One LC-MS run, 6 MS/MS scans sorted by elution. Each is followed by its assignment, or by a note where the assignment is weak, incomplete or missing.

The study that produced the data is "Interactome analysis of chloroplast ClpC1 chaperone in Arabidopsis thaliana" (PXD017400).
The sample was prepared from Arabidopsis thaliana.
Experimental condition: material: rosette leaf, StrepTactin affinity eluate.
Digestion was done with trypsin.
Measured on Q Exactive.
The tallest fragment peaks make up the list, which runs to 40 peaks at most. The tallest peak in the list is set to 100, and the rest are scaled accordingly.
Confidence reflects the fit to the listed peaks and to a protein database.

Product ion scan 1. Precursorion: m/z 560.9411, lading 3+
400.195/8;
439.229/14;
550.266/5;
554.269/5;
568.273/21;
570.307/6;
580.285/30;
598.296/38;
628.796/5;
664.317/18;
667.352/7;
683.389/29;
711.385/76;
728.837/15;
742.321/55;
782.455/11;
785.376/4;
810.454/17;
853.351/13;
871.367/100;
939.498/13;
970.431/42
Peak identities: b4 = 400.195, y3 = 439.229, b10^2 = 550.266, b6-18 = 580.285, b6 = 598.296, a7 = 683.389, b7 = 711.385, y5 = 742.321, a8 = 782.455, b8 = 810.454, y6-18 = 853.351, y6 = 871.367, b9 = 939.498, y7 = 970.431
Proposed sequence: RGEGPTLVEC[Carbamidomethyl]E[Methyl]TYR (fairly high, 85%)
Chemical formula: C70H113N21O25S; Monoisotopic mass: 1679.7937 Da; Cleavages seen: 7 of 13; Measured neutral mass: 1679.801 Da; Residues the ladder does not order: R1-G4, P5-T6, T12-R14

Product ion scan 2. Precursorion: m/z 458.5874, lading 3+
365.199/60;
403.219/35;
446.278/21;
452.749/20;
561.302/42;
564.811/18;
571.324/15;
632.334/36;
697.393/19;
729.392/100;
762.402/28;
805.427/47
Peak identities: y7^2 = 365.199, y4 = 446.278, y5 = 561.302, y6 = 632.334, y7 = 729.392
Proposed sequence: FVDIGIPAN[Deamidated]NKGK (medium, 75%); or FVDIGIPANN[Deamidated]KGK (very low, 10%)
Positional isomers that this scan does not fully resolve.
Measured neutral mass: 1372.740 Da

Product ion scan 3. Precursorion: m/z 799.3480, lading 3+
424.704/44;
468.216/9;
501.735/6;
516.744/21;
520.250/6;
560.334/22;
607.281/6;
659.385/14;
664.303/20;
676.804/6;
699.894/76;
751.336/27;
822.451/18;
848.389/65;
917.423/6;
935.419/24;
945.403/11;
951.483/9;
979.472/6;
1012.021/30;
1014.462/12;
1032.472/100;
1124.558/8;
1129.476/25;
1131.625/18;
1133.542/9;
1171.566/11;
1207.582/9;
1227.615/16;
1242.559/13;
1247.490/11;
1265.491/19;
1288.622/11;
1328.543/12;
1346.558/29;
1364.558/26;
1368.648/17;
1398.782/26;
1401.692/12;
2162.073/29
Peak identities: y11^2 = 468.216, y12^2 = 516.744, y6 = 520.250, y7 = 607.281, y8 = 664.303, y9 = 751.336, y10 = 848.389, y11 = 935.419, y12-18 = 1014.462, y12 = 1032.472, b11-18 = 1247.490, b11 = 1265.491, b12-18 = 1346.558, b12 = 1364.558
Proposed sequence: DKDDISAEYFGVPSPSGSGSSGGR, carrying an aluminium ion in place of three protons (+23.958 Da) at an undetermined site (low, 40%)
Measured neutral mass: 2395.022 Da

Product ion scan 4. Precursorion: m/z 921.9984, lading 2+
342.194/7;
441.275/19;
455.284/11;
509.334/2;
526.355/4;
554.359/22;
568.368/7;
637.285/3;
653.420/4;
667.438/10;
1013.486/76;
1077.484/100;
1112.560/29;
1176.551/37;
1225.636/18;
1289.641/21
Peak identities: b4 = 441.275, int VELI = 455.284, b5 = 554.359, b6 = 667.438, y9-64 = 1013.486, y9 = 1077.484, y10-64 = 1112.560, y10 = 1176.551, y11-64 = 1225.636, y11 = 1289.641
Proposed sequence: IVVELIVPVAC[Carbamidomethyl]E[Methyl]QGM[Oxidation]R (very low, 30%); or IVVELIVPVAC[Carbamidomethyl]EQGM[Oxidation]R[Methyl] (very low, 5%)
Positional isomers that this scan does not fully resolve.
Measured neutral mass: 1841.982 Da

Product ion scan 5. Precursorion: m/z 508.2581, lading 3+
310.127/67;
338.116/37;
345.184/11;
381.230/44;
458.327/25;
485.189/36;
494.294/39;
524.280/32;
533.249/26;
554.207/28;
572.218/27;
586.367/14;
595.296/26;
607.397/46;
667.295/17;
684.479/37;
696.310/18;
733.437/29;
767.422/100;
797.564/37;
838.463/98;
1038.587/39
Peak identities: a2 = 310.127, b2 = 338.116, y3 = 381.230, b3 = 485.189, b4-18 = 554.207, b4 = 572.218, y5 = 607.397, b5-18 = 667.295, y6 = 767.422, y7 = 838.463, y9 = 1038.587
Proposed sequence: C[Propionamide]YFSLAC[Carbamidomethyl]LLHPK (medium, 75%)
Measured neutral mass: 1521.752 Da

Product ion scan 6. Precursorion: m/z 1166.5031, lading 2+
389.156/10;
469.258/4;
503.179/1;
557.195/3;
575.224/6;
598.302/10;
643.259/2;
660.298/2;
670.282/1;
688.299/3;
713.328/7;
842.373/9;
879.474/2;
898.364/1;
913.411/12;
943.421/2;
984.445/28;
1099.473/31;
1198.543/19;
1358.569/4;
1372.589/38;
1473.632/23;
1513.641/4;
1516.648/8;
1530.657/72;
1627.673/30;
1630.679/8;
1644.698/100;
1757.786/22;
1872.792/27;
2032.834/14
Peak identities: y3 = 469.258, y4 = 598.302, b6-18 = 670.282, b6 = 688.299, y5 = 713.328, y6 = 842.373, y7 = 913.411, y8 = 984.445, y9 = 1099.473, y10 = 1198.543, y11 = 1372.589, y12 = 1473.632, y13-17 = 1513.641, y13 = 1530.657, y14-17 = 1627.673, y14 = 1644.698, y15 = 1757.786, y17 = 2032.834
Proposed sequence: GEIC[Carbamidomethyl]DINGTC[Propionamide]VDAAEDEFFR (fairly high, 90%)
Chemical formula: C97H146N26O37S2; Monoisotopic mass: 2330.9784 Da; Cleavages seen: 14 of 19; Measured neutral mass: 2330.992 Da; Residues the ladder does not order: G1-I3, C4-D5, F18-R20